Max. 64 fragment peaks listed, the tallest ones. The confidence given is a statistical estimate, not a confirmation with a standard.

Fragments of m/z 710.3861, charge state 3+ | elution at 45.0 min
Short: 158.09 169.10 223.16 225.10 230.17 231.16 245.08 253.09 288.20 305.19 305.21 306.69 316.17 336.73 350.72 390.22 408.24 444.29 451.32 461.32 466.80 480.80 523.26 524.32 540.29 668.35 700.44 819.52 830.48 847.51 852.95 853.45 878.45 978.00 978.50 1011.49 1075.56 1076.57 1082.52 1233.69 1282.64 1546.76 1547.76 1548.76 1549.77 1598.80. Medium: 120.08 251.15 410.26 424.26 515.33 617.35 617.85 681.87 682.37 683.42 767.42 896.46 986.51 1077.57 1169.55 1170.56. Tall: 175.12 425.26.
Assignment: (+304.21)-RAPAFLSADEVQDHLR (very strong, 99%)
PTMs: a TMTpro tag on the N-terminus
Formula: C87[13C]7H150N26[15N]2O28
Theoretical neutral mass: 2128.1350 Da
Mass error: +0.7 ppm
Intensity explained: 79%
Backbone bonds with an ion: 13 of 15
Protein match: Ketimine reductase mu-crystallin (Crym, Q9QYU4)
Protein positions: 3-18
Organism: Rattus norvegicus
Measured neutral mass: 2128.136 Da
Explained peaks:
- immonium F, 120.08
- y1-NH3, 158.09
- internal AP, 169.10
- y1, 175.12
- internal HL-CO, 223.16
- internal DH-CO, 225.10
- b1²⁺, 231.16
- internal DE, 245.08
- internal HL, 251.15
- internal DH, 253.09
- y2, 288.20
- tag ion, 305.21
- b3-NH3²⁺, 306.69
- internal PAF, 316.17
- b4²⁺, 350.72
- y3-NH3, 408.24
- b5²⁺, 424.26
- y3, 425.26
- b1, 461.32
- b6²⁺, 480.80
- b2-NH3, 515.33
- y4-NH3, 523.26
- b7²⁺, 524.32
- y4, 540.29
- b9²⁺, 617.35
- b9²⁺ M+1, 617.85
- y5, 668.35
- b10²⁺, 681.87
- b10²⁺ M+1, 682.37
- b4-NH3, 683.42
- b4, 700.44
- y6, 767.42
- a5, 819.52
- b5-NH3, 830.48
- b5, 847.51
- b13²⁺, 852.95
- b13²⁺ M+1, 853.45
- y7-H2O, 878.45
- y7, 896.46
- y8, 1011.49
- y9, 1082.52
- y10, 1169.55
- y10 M+1, 1170.56
- b9, 1233.69
- y11, 1282.64

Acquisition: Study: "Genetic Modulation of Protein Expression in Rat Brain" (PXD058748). Taxonomy: Rattus norvegicus. Protease for the digest: trypsin. The spectra come from Orbitrap Fusion, and fragmentation was by HCD.